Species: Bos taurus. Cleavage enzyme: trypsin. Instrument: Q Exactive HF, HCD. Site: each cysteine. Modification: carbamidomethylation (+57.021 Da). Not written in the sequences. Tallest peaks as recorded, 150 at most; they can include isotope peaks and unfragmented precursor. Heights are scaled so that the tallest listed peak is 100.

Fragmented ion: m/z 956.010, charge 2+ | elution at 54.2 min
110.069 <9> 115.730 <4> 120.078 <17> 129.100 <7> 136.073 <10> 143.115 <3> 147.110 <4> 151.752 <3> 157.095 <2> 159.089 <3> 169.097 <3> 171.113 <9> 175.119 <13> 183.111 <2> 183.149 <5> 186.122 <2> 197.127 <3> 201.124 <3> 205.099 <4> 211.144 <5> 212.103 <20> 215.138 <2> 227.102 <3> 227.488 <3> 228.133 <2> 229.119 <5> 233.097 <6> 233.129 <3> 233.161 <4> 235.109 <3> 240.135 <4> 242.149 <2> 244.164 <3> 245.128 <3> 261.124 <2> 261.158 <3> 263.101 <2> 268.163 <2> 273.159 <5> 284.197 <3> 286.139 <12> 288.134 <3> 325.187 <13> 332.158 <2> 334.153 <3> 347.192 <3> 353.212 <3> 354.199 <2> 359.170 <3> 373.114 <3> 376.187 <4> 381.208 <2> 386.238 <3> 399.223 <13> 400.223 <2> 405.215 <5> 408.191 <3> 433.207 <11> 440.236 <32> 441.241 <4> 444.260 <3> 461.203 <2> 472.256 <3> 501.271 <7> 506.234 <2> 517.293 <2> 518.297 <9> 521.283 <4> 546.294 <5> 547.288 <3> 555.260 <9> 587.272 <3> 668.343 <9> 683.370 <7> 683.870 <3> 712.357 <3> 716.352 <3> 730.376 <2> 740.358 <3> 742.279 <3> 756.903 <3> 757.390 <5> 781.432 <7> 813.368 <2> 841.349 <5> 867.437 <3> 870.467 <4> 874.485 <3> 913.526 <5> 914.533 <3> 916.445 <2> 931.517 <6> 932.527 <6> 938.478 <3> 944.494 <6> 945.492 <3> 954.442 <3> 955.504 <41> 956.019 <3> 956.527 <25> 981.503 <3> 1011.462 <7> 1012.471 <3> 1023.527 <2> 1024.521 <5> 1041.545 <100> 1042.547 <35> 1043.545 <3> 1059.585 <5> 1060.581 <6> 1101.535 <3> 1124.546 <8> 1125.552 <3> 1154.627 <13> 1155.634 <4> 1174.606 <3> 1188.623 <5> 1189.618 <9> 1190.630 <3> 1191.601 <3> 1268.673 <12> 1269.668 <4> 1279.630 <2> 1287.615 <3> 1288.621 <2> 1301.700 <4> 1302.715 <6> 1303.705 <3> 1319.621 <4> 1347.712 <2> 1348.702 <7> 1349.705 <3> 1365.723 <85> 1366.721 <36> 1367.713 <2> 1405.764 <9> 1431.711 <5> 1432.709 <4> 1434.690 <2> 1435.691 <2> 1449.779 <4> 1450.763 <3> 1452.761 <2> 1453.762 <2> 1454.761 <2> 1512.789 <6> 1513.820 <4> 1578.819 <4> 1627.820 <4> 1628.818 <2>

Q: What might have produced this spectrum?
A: LGLDFPNLPYLIDGAHR - firm

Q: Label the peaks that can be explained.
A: imm(H) 110.069, imm(F) 120.078, imm(Y) 136.073, a2 143.115, b2 171.113, y1 175.119, int LP-28 183.149, int LD-28 201.124, int LP 211.144, int PN 212.103, int NL 228.133, int LD 229.119, int PY-28 233.129, int DF-28 235.109, int FP 245.128, int PY 261.124, int DF 263.101, b3 284.197, int GLD 286.139, int PNL 325.187, int FPN 359.170, int LDF 376.187, b4-18 381.208, b4 399.223, b4 iso1 400.223, int GLDF 433.207, y4 440.236, y4 iso1 441.241, int FPNL 472.256, a5 518.297, y9^2 521.283, b5 546.294, y5 555.260, y6 668.343, y12^2 683.370, y12^2 iso1 683.870, b7-17 740.358, y13^2 756.903, b7 757.390, y7 781.432, b8 870.467, y8 944.494, y8 iso1 945.492, y9-18 1023.527, y9-17 1024.521, y9 1041.545, y9 iso1 1042.547, y9 iso2 1043.545, y10 1154.627, y10 iso1 1155.634, y11 1268.673, y11 iso1 1269.668, y12-18 1347.712, y12-17 1348.702, y12-17 iso1 1349.705, y12 1365.723, y12 iso1 1366.721, b13-18 1453.762, b13-18 iso1 1454.761, y13 1512.789, y14 1627.820, y14 iso1 1628.818

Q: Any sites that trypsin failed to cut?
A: No missed sites.

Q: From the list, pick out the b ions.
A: b2, b3, b4, b5, b7 and b8.

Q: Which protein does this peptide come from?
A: Glutathione S-transferase (LOC783879, F6QEM8), residues 78 to 94; the same sequence is also encoded elsewhere (other genes: 1).

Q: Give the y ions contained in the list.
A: y1, y4, y5, y6, y7, y8, y9, y10, y11, y12, y13 and y14.